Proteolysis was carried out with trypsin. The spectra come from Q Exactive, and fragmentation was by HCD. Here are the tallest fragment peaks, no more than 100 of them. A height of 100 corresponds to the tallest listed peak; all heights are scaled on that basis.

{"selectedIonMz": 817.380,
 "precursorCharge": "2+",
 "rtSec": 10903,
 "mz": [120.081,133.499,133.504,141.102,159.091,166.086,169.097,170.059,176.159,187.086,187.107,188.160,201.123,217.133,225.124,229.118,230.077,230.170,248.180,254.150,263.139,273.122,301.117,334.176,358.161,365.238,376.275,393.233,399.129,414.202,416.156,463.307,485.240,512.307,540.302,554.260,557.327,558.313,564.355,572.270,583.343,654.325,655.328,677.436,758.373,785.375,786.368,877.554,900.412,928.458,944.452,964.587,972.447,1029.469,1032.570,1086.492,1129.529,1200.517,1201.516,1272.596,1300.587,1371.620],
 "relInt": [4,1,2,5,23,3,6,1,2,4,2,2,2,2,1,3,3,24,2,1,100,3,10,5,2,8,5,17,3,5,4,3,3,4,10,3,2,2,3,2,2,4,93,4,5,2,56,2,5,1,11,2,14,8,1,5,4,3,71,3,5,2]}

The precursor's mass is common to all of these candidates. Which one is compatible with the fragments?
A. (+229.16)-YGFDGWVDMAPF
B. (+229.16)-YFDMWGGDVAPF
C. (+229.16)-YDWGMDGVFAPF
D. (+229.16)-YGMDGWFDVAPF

It is B, (+229.16)-YFDMWGGDVAPF. b and y ions that find a matching peak: 6 for A, 13 for B, 6 for C and 8 for D.

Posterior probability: 99%
Peaks accounted for: {"263.139": "y2", "655.328": "b3", "1201.516": "b8", "786.368": "b4", "230.170": "cleaved tag", "159.091": "imm(W)", "393.233": "b1", "972.447": "b5", "944.452": "a5", "540.302": "b2", "365.238": "a1", "1029.469": "b6", "169.097": "int(AP)", "758.373": "a4", "1300.587": "b9", "334.176": "y3", "1086.492": "b7", "141.102": "int(AP-CO)", "120.081": "imm(F)", "416.156": "int(WGGD)", "512.307": "a2", "1272.596": "a9", "230.077": "int(GGD)", "166.086": "y1", "1371.620": "b10"}